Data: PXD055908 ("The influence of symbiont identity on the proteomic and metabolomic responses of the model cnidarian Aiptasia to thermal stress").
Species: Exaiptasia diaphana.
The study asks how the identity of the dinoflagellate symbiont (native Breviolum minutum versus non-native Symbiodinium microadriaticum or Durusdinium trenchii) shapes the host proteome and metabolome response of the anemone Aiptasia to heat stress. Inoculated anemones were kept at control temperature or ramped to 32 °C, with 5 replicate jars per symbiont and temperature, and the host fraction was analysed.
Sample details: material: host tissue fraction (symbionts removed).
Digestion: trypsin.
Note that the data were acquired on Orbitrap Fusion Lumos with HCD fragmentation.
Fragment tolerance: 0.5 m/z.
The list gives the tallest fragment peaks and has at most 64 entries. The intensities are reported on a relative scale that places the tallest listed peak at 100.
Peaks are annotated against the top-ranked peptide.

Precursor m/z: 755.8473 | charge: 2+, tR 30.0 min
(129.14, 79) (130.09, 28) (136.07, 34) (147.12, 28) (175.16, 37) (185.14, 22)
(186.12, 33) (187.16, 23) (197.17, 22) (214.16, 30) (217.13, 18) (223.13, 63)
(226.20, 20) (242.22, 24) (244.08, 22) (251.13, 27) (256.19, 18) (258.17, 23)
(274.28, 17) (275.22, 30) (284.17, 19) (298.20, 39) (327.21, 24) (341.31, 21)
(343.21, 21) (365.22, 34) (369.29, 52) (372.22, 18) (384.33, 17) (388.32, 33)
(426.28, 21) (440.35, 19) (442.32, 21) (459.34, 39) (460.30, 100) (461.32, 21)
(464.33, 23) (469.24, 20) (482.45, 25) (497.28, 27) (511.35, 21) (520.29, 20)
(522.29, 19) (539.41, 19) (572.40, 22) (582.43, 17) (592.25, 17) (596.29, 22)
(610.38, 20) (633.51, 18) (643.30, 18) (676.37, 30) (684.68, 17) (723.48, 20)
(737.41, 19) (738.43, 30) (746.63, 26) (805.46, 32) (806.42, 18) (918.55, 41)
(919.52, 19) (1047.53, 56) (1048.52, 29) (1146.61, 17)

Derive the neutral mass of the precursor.
It is 1509.680 Da, since (m/z − 1.00728) × 2 gives that value.

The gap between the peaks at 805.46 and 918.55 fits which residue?
Gap 113.09: leucine or isoleucine (L/I), residue mass 113.08.

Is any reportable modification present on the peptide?
No reportable modification.

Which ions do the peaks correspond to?
147.12,y1
460.30,y4
676.37,y6
805.46,y7
918.55,y8
1047.53,y9
1146.61,y10
251.13,b2
365.22,b3
464.33,b4
129.14,y1-H2O
258.17,y2-H2O
442.32,y4-H2O
223.13,a2
136.07,Y immonium
461.32,y4 isotope
806.42,y7 isotope
919.52,y8 isotope
1048.52,y9 isotope

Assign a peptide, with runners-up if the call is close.
SYNVEIESEPSEK, probability 99%

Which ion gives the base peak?
The peak at m/z 460.30 is y4: the last 4 residues (PSEK), charge 1+.

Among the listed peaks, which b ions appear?
b2, b3 and b4.

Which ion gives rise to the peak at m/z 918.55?
That's y8 at m/z 918.55, in other words the last 8 residues (IESEPSEK), charge 1+.